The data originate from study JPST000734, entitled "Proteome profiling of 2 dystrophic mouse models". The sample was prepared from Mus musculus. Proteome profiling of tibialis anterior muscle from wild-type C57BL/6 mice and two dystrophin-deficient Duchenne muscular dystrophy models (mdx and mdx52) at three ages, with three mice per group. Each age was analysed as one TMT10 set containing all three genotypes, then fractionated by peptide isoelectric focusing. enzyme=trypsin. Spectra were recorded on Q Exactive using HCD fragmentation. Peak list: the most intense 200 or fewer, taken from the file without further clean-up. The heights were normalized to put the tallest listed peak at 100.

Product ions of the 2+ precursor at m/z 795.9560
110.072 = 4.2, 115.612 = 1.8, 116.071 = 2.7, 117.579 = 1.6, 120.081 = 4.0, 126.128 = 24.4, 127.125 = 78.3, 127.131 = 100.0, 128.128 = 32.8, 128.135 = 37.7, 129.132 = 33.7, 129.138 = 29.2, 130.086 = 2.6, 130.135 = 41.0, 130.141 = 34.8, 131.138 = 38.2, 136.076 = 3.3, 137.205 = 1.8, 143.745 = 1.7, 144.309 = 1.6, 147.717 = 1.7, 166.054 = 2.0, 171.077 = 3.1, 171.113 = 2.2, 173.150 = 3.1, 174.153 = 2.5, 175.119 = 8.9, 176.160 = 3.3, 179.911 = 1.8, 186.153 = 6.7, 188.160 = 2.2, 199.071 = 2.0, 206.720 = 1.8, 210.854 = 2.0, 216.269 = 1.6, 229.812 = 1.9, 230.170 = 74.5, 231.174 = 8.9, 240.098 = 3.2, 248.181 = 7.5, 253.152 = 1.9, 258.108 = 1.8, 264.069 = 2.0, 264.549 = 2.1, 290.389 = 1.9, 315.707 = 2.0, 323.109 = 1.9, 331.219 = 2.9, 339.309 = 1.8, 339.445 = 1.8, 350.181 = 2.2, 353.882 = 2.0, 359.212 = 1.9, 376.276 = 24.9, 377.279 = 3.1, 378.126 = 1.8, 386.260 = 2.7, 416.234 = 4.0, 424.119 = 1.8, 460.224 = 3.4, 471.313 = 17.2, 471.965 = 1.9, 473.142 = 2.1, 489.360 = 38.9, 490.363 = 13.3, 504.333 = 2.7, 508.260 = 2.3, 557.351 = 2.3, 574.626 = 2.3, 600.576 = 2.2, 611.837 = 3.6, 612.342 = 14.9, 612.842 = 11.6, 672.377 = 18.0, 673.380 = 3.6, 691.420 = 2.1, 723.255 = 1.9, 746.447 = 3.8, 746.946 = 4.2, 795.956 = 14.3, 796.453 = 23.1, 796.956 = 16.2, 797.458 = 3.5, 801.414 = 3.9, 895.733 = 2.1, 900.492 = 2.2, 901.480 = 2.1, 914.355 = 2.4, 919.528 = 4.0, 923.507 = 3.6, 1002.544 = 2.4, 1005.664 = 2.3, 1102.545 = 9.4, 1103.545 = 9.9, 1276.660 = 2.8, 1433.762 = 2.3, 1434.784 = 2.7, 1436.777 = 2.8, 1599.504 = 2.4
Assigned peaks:
376.28  y1+
489.36  y2+
691.42  y4+
919.53  y6+
557.35  b2+
672.38  b3+
801.41  b4+
900.49  b5+
1102.55  b7+
795.96  precursor++
230.17  cleaved tag
126.13  reporter ion
127.13  reporter ion
127.13  reporter ion
128.13  reporter ion
128.14  reporter ion
129.13  reporter ion
129.14  reporter ion
130.14  reporter ion
130.14  reporter ion
131.14  reporter ion
231.17  cleaved tag isotope
377.28  y1+ isotope
490.36  y2+ isotope
673.38  b3+ isotope
796.45  precursor++ isotope
796.96  precursor++ 2nd isotope
797.46  precursor++ 3rd isotope
1103.55  b7+ isotope
Call: [TMT6plex]-VK[Succinyl]DEVSDLK[TMT6plex] (very likely)
PTMs: a TMT 6/10/11-plex tag on the N-terminus, succinylation on K2 and a TMT 6/10/11-plex tag on K9
Calculated mass: 1589.8918 Da
Precursor mass error: +3.5 ppm
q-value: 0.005
Protein's organism: Mus musculus
Precursor neutral mass: 1589.897 Da
Order taken from the database: V1-K2, S6-D7